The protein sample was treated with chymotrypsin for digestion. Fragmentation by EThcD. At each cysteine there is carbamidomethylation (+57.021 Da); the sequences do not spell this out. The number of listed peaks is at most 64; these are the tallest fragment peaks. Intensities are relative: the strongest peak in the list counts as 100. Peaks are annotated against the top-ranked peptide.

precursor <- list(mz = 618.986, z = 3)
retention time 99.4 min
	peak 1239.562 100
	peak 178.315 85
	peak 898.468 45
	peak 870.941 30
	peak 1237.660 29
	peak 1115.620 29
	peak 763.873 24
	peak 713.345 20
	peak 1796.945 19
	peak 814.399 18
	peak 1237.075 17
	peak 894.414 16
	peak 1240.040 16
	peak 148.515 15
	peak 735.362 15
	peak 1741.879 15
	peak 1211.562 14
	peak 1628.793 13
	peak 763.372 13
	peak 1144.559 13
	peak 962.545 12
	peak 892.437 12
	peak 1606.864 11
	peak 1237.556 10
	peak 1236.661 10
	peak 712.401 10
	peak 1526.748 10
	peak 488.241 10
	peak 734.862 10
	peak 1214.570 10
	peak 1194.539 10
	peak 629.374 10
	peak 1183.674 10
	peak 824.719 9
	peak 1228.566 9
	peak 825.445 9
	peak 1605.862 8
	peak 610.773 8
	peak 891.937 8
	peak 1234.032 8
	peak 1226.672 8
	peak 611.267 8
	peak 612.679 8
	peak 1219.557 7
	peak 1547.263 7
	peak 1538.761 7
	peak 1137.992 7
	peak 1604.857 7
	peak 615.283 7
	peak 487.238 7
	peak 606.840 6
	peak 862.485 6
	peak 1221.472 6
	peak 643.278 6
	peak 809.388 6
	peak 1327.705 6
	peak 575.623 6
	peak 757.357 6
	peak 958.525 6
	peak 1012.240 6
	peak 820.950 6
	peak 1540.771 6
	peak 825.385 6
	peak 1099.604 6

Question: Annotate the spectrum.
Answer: 606.840: y11(2+); 615.283: a6; 643.278: b6; 712.401: z7; 735.362: c13(2+); 757.357: c7; 763.873: c14(2+); 814.399: c15(2+); 870.941: c16(2+); 894.414: c8; 962.545: z9; 1099.604: z10; 1115.620: y10; 1144.559: c10; 1327.705: y12; 1526.748: c14; 1604.857: z15; 1605.862: z15+H; 1606.864: z15+H iso1

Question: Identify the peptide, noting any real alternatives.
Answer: SM(ox)VPPDPHHLLPDGTLL (secure)

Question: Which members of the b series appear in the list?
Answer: b6.

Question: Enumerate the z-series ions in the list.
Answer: z7, z9, z10 and z15.

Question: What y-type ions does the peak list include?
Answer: y10, y11 and y12.